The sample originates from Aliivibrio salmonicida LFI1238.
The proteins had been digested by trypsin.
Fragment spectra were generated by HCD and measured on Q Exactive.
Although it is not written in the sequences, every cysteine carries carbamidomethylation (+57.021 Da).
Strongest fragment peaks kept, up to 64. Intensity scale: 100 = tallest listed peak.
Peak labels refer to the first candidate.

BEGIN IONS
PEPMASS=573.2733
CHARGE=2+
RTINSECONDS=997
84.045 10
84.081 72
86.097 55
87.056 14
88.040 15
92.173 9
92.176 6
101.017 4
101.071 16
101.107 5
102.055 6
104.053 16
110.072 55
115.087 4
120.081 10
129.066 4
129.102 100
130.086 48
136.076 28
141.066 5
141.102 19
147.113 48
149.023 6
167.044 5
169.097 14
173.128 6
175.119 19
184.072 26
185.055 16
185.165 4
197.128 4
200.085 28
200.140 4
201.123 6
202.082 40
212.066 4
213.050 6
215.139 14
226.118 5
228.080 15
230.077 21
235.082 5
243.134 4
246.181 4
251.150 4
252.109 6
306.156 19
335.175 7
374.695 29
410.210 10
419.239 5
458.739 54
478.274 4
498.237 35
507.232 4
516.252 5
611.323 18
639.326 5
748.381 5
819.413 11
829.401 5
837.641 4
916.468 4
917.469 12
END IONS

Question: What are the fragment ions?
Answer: y1 +K 147.113, y3 +GM 335.175, y4 +Y 498.237, y5 +I 611.323, y6 +H 748.381, y6++ 374.695, y7 +A 819.413, y7++ 410.210, y8 +P 916.468, y8++ 458.739, y9++ +D 516.252, b2 +ND 230.077, y1-H2O 129.102, y1-NH3 130.086, b2-H2O 212.066, b2-NH3 213.050, a1 87.056, a2 202.082, internal PA-CO 141.102, internal PA 169.097, internal HI 251.150, internal PAH 306.156, internal PAHI 419.239, internal PAHIYG 639.326, imm(K-NH3) 84.081, imm(L/I) 86.097, imm(D) 88.040, imm(K) 101.107, imm(M) 104.053, imm(H) 110.072, imm(Y) 136.076

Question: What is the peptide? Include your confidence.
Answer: NDPAHIYGMK, probability 0.99

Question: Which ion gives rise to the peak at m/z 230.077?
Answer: Identity of m/z 230.077: b2 - the first 2 residues (ND), charge 1+.

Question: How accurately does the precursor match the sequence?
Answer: Theoretical m/z 573.2740; mass error -1.3 ppm.